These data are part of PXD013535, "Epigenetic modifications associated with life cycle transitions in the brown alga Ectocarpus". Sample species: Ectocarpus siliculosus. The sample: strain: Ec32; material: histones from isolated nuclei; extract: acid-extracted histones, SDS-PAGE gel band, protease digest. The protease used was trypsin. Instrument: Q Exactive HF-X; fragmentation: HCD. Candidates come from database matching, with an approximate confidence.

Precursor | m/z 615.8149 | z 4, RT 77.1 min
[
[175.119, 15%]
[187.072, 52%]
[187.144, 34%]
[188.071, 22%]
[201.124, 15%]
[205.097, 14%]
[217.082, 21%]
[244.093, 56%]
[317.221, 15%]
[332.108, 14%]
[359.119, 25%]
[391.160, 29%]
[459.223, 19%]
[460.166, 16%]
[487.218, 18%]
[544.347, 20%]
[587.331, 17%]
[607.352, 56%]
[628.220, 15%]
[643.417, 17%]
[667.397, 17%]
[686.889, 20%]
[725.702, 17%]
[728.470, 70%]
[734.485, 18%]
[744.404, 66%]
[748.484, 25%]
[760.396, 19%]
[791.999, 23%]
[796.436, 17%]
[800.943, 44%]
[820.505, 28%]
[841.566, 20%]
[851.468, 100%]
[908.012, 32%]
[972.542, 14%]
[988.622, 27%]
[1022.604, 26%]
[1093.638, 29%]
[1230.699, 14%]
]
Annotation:
187.072	b2
217.082	int(TD)
317.221	y3
332.108	int(TDD)
359.119	int(DDQ)
460.166	int(TDDQ)
628.220	b6-H2O
667.397	y6
686.889	y13++
744.404	y14++
796.436	y7
800.943	y15++
851.468	y16++
908.012	y17++
1022.604	y9
1093.638	y10
1230.699	y11
Shortlist:
#1 DATDDQITIDAAHAILEHNVGIK (confident)
Mods: none; Molecular formula: C105H170N30O38; Error: +0.5 ppm; Cleavages seen: 12 of 22; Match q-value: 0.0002; Protein's organism: Ectocarpus siliculosus; Observed mass: 2459.230 Da; Stretches of unproven order: D1-A2, T3-Q6, H18-V20, G21-K23
Likely interfering peptide: QDFILAGNLLK [z=2] - b2 244.093, b3 391.160, y5 544.347, y7 728.470, y9 988.622